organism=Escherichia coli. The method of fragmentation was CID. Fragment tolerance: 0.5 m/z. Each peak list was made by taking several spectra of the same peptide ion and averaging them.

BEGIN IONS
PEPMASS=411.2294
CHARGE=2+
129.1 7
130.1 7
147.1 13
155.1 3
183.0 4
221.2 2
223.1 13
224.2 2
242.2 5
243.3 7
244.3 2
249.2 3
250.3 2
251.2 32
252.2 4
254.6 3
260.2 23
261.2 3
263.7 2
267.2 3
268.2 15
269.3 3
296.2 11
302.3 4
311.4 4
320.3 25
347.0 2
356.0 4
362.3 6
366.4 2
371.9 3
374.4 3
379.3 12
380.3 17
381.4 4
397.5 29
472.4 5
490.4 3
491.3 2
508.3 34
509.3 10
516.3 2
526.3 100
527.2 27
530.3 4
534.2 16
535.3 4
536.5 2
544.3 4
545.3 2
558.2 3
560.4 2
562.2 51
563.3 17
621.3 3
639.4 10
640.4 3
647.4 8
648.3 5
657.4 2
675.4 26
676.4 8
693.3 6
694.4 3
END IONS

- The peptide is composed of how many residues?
  It has 7 residues.

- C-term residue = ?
  Lysine [K].

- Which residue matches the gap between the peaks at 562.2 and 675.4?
  The two peaks differ by 113.2; this matches leucine or isoleucine (L/I), residue mass 113.1.

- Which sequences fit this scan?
  Q[-17.0265]AIEHIK [firm, 99%]

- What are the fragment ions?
  m/z 129.1: y1-18
m/z 130.1: y1-17
m/z 147.1: y1
m/z 155.1: a2
m/z 183.0: b2
m/z 242.2: y2-18
m/z 260.2: y2
m/z 263.7: y4^2
m/z 268.2: a3
m/z 296.2: b3
m/z 320.3: y5^2
m/z 379.3: y3-18
m/z 380.3: y3-17
m/z 381.4: y3-17 13C
m/z 508.3: y4-18
m/z 526.3: y4
m/z 527.2: y4 13C
m/z 544.3: b5-18
m/z 562.2: b5
m/z 563.3: b5 13C
m/z 621.3: y5-18
m/z 639.4: y5
m/z 640.4: y5 13C
m/z 647.4: a6
m/z 657.4: b6-18
m/z 675.4: b6
m/z 676.4: b6 13C

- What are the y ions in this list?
  y1, y2, y4 and y5.

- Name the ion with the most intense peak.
  m/z 526.3: y4, the last 4 residues (EHIK), charge 1+.

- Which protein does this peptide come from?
  Toxin-antitoxin biofilm protein TabA (tabA, P0AF96), residues 19 to 25.

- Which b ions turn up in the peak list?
  b2, b3, b5 and b6.